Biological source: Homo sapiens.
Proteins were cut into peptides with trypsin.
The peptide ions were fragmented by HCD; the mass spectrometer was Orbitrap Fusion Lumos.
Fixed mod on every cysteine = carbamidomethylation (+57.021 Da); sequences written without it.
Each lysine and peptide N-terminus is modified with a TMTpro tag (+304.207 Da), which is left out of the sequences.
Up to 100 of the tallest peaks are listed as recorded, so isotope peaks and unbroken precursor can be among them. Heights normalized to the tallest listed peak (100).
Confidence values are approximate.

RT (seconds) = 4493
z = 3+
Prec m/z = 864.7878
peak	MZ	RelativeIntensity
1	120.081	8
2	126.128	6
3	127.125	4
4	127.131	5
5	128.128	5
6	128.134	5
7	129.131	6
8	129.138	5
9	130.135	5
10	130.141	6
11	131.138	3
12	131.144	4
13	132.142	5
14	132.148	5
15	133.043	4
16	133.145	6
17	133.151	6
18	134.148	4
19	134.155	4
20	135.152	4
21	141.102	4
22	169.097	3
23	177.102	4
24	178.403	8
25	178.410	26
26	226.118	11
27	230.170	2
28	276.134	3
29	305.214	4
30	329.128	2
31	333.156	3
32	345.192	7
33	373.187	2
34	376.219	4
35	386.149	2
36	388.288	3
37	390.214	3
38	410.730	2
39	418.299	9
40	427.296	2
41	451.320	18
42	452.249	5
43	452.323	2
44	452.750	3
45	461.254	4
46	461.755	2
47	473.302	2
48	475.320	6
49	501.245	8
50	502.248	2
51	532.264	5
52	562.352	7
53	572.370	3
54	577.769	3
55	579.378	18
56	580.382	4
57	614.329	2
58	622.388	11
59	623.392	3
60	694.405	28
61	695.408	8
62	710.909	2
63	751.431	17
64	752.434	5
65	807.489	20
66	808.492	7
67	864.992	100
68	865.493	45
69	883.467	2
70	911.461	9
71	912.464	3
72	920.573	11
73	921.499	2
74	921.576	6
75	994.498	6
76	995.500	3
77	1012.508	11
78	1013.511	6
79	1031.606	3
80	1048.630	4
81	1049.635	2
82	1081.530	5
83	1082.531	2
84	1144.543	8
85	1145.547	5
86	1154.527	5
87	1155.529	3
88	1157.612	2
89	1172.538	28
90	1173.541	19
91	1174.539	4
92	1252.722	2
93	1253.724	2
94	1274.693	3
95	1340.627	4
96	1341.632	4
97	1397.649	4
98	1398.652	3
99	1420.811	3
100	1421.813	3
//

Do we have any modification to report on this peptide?
No.

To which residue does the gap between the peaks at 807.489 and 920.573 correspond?
Difference 113.084, in line with leucine or isoleucine (L/I) (residue mass 113.084).

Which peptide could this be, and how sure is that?
- IGFECTCPAGFQLLDQK - 99%

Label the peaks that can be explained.
120.081 [immonium F], 126.128 [reporter ion], 127.125 [reporter ion], 127.131 [reporter ion], 128.128 [reporter ion], 128.134 [reporter ion], 129.131 [reporter ion], 129.138 [reporter ion], 130.135 [reporter ion], 130.141 [reporter ion], 131.138 [reporter ion], 131.144 [reporter ion], 132.142 [reporter ion], 132.148 [reporter ion], 133.043 [immonium C(cam)], 133.145 [reporter ion], 133.151 [reporter ion], 134.148 [reporter ion], 134.155 [reporter ion], 135.152 [reporter ion], 141.102 [internal-PA-CO], 169.097 [internal-PA], 226.118 [internal-PAG], 276.134 [internal-FQ], 305.214 [cleaved tag], 329.128 [internal-CPA], 333.156 [internal-GFQ], 373.187 [internal-PAGF], 386.149 [internal-CPAG], 418.299 [b1], 451.320 [y1], 452.323 [y1 iso1], 475.320 [b2], 501.245 [internal-PAGFQ], 502.248 [internal-PAGFQ iso1], 562.352 [y2-NH3], 579.378 [y2], 580.382 [y2 iso1], 614.329 [internal-PAGFQL], 622.388 [b3], 623.392 [b3 iso1], 694.405 [y3], 695.408 [y3 iso1], 710.909 [y10^2], 751.431 [b4], 752.434 [b4 iso1], 807.489 [y4], 808.492 [y4 iso1], 883.467 [a5], 911.461 [b5], 912.464 [b5 iso1], 920.573 [y5], 921.576 [y5 iso1], 994.498 [b6-H2O], 995.500 [b6-H2O iso1], 1012.508 [b6], 1013.511 [b6 iso1], 1031.606 [y6-NH3], 1048.630 [y6], 1049.635 [y6 iso1], 1144.543 [a7], 1145.547 [a7 iso1], 1154.527 [b7-H2O], 1155.529 [b7-H2O iso1], 1172.538 [b7], 1173.541 [b7 iso1], 1174.539 [b7 iso2], 1252.722 [y8], 1253.724 [y8 iso1], 1340.627 [b9], 1341.632 [b9 iso1], 1397.649 [b10], 1398.652 [b10 iso1], 1420.811 [y10], 1421.813 [y10 iso1]

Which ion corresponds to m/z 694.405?
m/z 694.405 = y3; the last 3 residues (DQK), charge 1+.

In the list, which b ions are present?
b1, b2, b3, b4, b5, b6, b7, b9 and b10.

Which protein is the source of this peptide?
Low-density lipoprotein receptor-related protein 8 (LRP8, Q14114), residues 356 to 372.